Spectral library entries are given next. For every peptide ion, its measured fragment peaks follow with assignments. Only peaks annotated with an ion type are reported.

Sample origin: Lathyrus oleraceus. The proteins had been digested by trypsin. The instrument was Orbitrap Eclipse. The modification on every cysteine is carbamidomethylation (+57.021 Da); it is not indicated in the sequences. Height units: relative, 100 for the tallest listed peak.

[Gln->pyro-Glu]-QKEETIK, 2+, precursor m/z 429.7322
84.044 7 a1
84.081 46 imm. K-NH3
86.096 20 imm. L/I
102.055 4 imm. E
129.101 100 y1-H2O
130.086 51 y1-NH3
147.113 60 y1
213.087 2 internal ET-H2O
222.124 14 b2-H2O
223.108 9 b2-NH3
231.098 2 internal ET
240.135 35 b2
241.082 3 internal EE-H2O
242.187 2 y2-H2O
259.093 5 internal EE
260.197 15 y2
341.183 6 a3
342.130 10 internal EET-H2O
351.167 18 b3-H2O
360.141 9 internal EET
361.245 18 y3
365.704 3 y6-NH3++
369.178 18 b3
374.217 3 y6++
420.728 15 p-H2O++
421.221 3 p-NH3++
470.226 5 a4
472.278 8 y4-H2O
480.210 6 b4-H2O
490.288 18 y4
498.221 14 b4
571.273 4 a5
581.258 20 b5-H2O
599.269 13 b5
601.321 12 y5-H2O
619.331 38 y5
684.357 5 a6
694.342 5 b6-H2O
712.352 2 b6
Confidence: 99%

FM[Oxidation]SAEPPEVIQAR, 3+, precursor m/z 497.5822
102.055 5 imm. E
120.081 35 imm. F
158.092 7 y1-NH3
175.119 27 y1
185.165 11 internal VI-CO
195.113 9 internal PP
199.107 8 internal EP-CO
213.160 5 internal VI
227.103 26 internal EP
235.077 5 internal M[Oxidation]S
242.151 8 internal IQ
246.156 14 y2
295.112 27 b2
324.156 28 internal EPP
326.173 6 internal PEV
357.189 9 y3-NH3
364.133 8 b3-H2O
374.216 50 y3
382.144 14 b3
385.173 9 internal SAEP
397.730 7 y7-H2O++
406.736 21 y7++
423.225 6 internal PPEV
435.169 19 b4-H2O
453.183 20 b4
455.263 35 y8++
487.300 97 y4
491.583 6 p-H2O+++
518.223 6 b5-CH4SO
554.230 13 a5
564.214 23 b5-H2O
582.224 59 b5
586.369 100 y5
615.279 5 b6-CH4SO
661.268 6 b6-H2O
679.279 24 b6
697.400 31 y6-H2O
715.412 71 y6
794.447 8 y7-H2O
812.465 89 y7
905.373 21 b8
909.516 8 y8
1004.445 5 b9
Confidence: 99%

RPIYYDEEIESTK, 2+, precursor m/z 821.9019
102.054 4 imm. E
129.102 19 y1-H2O
130.086 14 y1-NH3
147.112 24 y1
230.150 8 y2-H2O
243.134 3 internal EI
248.160 29 y2
254.161 6 b2
317.182 3 y3-H2O
335.193 44 y3
367.246 4 b3
374.118 3 internal DEE
446.224 12 y4-H2O
464.235 23 y4
469.224 5 b7++
530.309 6 b4
533.746 19 b8++
577.320 11 y5
590.288 4 b9++
654.810 5 b10++
689.320 4 b11-H2O++
693.372 7 b5
706.360 4 y6
791.374 5 b6-NH3
808.399 38 b6
812.897 59 p-H2O++
813.389 30 p-NH3++
817.395 3 y7-H2O
835.406 15 y7
909.450 3 a7
937.441 26 b7
950.432 2 y8
1038.488 12 a8
1048.470 5 b8-H2O
1049.459 6 b8-NH3
1066.483 100 b8
1113.492 3 y9
1151.572 13 a9
1161.551 3 b9-H2O
1179.568 37 b9
1276.559 3 y10
1280.612 18 a10
1290.604 4 b10-H2O
1291.590 4 b10-NH3
1308.610 52 b10
1367.650 8 a11
1377.627 10 b11-H2O
1395.641 17 b11
1468.692 7 y12-H2O
1478.676 4 b12-H2O
1486.697 7 y12
1496.686 8 b12
Confidence: 99%

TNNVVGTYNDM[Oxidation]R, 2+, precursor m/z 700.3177
199.071 14 b2-NH3
216.098 72 b2
258.156 16 y2-CH4SO
313.114 16 b3-NH3
322.155 18 y2
330.138 75 b3
401.214 21 a4
429.210 38 b4
650.288 12 y5-CH4SO
714.284 14 y5
751.334 15 y6-CH4SO
808.356 96 y7-CH4SO
815.333 10 y6
872.353 84 y7
907.424 100 y8-CH4SO
971.421 78 y8
1006.490 14 y9-CH4SO
1120.538 10 y10-CH4SO
Confidence: 99%

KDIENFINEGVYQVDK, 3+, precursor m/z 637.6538
120.081 71 imm. F
129.102 41 y1-H2O
130.086 11 y1-NH3
136.075 42 imm. Y
147.113 20 y1
216.098 11 internal EN-CO
226.083 16 internal EN-H2O
226.118 9 b2-H2O
227.103 11 b2-NH3
228.135 8 internal IN
244.093 20 internal EN
244.130 9 b2
262.140 27 y2
292.130 36 internal YQ
301.114 10 internal NEG
357.215 11 b3
361.209 33 y3
391.201 9 internal VYQ
400.183 7 internal NEGV
471.256 10 y4-H2O
472.243 12 y4-NH3
486.257 13 b4
489.268 19 y4
583.275 32 b5-NH3
600.299 38 b5
652.332 91 y5
719.374 14 a6
729.361 12 b6-H2O
730.346 37 b6-NH3
747.371 100 b6
751.403 21 y6
808.422 69 y7
860.451 24 b7
919.456 7 y8-H2O
937.464 25 y8
974.496 14 b8
1034.485 17 y9-NH3
1051.509 64 y9
1143.531 12 b10-NH3
1160.561 9 b10
1161.568 9 b10 isotope
Confidence: 99%

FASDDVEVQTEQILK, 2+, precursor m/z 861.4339
120.081 45 imm. F
129.102 4 y1-H2O
130.086 5 y1-NH3
147.113 10 y1
191.118 48 a2
203.066 4 internal SD
219.113 31 b2
229.119 4 internal VE
260.197 14 y2
306.145 8 b3
318.094 31 internal SDD
330.131 4 internal DDV
359.156 7 internal QTE
373.281 8 y3
389.129 9 internal ASDD
403.161 5 b4-H2O
417.163 9 internal SDDV
421.173 9 b4
472.242 4 internal TEQI
483.332 4 y4-H2O
484.313 4 y4-NH3
487.215 7 internal QTEQ
501.340 16 y4
518.190 16 b5-H2O
536.200 17 b5
607.272 9 a6
617.252 12 b6-H2O
630.383 13 y5
635.267 8 b6
731.430 35 y6
746.301 5 b7-H2O
764.310 10 b7
841.478 10 y7-H2O
842.463 20 y7-NH3
859.488 53 y7
863.379 5 b8
958.557 70 y8
1069.588 13 y9-H2O
1070.571 5 y9-NH3
1087.598 100 y9
1186.667 30 y10
1301.693 23 y11
1416.719 15 y12
1503.751 26 y13
Confidence: 99%